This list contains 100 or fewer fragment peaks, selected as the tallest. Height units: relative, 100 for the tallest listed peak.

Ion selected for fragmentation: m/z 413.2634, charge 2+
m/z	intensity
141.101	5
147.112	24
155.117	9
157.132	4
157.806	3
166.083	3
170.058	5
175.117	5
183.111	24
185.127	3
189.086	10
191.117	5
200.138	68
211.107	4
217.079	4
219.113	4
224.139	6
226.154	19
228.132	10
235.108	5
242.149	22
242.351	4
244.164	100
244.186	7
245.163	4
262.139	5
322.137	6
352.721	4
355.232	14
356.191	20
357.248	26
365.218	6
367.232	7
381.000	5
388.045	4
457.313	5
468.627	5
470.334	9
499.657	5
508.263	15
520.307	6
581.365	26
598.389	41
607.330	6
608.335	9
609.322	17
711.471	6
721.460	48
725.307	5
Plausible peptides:
1. NLQILPK (prob. 0.99)
Mods: none; Calculated mass: 824.5120 Da; Precursor error: +0.3 ppm; Cleavages seen: 6 of 6; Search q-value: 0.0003; Source protein: Eukaryotic translation initiation factor 3 subunit D (EIF3D, O15371); Location: 118-124; Species: Homo sapiens; Neutral mass: 824.512 Da; Peptide ends: one end was not made by the enzyme
Explained peaks: 147.11 y1, 200.14 a2, 211.11 b2-NH3, 226.15 y2-H2O, 228.13 b2, 242.15 internal LQ, 244.16 y2, 355.23 internal LQI, 356.19 b3, 357.25 y3, 470.33 y4, 581.37 y5-NH3, 598.39 y5, 711.47 y6

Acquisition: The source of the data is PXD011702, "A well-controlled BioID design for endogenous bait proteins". Sample organism: Homo sapiens. Conditions of this sample: strain: HCT116; material: cells; treatment: doxorubicin and biotin; dose: doxorubicin 1 µM; biotin 50 µM; time: 24 h; medium: McCoy's 5A with dialyzed FBS; extract: streptavidin enrichment of biotinylated proteins. Protease for the digest: trypsin. Source instrument: Q Exactive. Fragment peaks have been charge-reduced to 1+ wherever their charge could be determined.